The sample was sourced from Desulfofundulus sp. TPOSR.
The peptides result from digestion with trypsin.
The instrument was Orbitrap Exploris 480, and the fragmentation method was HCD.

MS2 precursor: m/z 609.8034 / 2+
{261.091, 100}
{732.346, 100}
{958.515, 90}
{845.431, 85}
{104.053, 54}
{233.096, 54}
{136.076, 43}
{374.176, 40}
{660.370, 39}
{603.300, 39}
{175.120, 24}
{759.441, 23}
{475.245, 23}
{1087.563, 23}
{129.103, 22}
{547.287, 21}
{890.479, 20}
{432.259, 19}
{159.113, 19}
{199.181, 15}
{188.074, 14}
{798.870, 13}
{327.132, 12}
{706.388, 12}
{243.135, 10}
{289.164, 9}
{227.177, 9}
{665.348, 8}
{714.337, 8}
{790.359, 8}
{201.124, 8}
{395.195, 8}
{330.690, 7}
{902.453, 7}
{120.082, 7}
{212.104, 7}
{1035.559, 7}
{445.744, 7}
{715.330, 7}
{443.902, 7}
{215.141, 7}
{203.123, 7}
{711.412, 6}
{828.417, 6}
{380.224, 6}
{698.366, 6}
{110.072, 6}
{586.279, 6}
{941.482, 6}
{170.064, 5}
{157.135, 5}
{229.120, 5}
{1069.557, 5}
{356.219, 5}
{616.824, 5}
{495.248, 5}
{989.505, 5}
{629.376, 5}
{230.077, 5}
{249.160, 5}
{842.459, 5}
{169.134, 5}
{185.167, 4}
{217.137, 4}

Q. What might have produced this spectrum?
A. {"MELLEQWNR": "99%"}

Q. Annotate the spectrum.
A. [(104.053, "imm. M"), (175.120, "y1"), (199.181, "int(LL-CO)"), (215.141, "int(EL-CO)"), (227.177, "int(LL)"), (233.096, "a2"), (243.135, "int(EL)"), (261.091, "b2"), (289.164, "y2"), (356.219, "int(ELL)"), (374.176, "b3"), (475.245, "y3"), (586.279, "y4-NH3"), (603.300, "y4"), (714.337, "y5-H2O"), (732.346, "y5"), (845.431, "y6"), (941.482, "y7-NH3"), (958.515, "y7"), (1069.557, "y8-H2O"), (1087.563, "y8")]

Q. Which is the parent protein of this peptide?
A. DUF4194 domain-containing protein (SAMN02745219_02384, A0A1M6IP46, Desulfofundulus thermosubterraneus), residues 1 to 9.

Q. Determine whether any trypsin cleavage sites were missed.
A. Count: 0.